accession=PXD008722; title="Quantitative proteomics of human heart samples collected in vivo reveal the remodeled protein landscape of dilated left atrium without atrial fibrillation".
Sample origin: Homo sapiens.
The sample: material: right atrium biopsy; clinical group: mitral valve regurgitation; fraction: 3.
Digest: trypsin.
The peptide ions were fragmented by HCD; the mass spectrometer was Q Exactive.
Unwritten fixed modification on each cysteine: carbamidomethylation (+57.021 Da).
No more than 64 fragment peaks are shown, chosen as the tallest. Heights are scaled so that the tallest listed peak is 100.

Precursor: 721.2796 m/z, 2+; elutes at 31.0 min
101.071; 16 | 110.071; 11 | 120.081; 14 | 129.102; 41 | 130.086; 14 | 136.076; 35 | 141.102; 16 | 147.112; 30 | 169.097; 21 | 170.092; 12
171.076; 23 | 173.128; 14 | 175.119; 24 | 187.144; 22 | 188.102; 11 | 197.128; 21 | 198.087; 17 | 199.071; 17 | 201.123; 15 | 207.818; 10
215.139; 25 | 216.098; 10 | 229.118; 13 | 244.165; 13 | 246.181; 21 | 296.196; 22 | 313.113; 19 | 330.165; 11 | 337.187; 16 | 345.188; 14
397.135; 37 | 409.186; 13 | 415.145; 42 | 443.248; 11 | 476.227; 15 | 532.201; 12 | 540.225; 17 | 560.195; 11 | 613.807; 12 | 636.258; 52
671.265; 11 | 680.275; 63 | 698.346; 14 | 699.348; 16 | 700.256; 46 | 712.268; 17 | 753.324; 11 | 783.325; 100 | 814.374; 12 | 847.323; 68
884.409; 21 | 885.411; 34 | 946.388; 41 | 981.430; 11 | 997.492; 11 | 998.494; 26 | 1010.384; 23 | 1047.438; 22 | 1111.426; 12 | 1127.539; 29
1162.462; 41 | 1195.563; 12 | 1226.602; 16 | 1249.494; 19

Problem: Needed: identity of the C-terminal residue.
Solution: That is arginine (R).

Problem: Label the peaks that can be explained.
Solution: 783.33 [y6-CH4SO]; 847.32 [y6]; 636.26 [y5-CH4SO]; 700.26 [y5]; 415.15 [b4-NH3]; 1162.46 [y9-CH4SO]; 946.39 [y7-CH4SO]; 136.08 [imm(Y)]; 175.12 [y1]; 1010.38 [y7]; 1047.44 [y8-CH4SO]; 1249.49 [y10-CH4SO]; 313.11 [b3-H2O]; 199.07 [b2-NH3]; 712.27 [p-H2O++]; 198.09 [b2-H2O]; 540.23 [y4]; 101.07 [a1]; 476.23 [y4-CH4SO]; 120.08 [imm(F)]; 345.19 [y3-CH4SO]; 409.19 [y3]; 1111.43 [y8]; 188.10 [a2]; 216.10 [b2]

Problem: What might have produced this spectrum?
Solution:
  QSDTYFCMSM(ox)R | 95%

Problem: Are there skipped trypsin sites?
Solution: No missed cleavages.

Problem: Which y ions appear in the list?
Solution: y1, y3, y4, y5, y6, y7 and y8.

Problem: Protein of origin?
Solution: Peptidyl-glycine alpha-amidating monooxygenase (PAM, P19021), residues 70 to 80.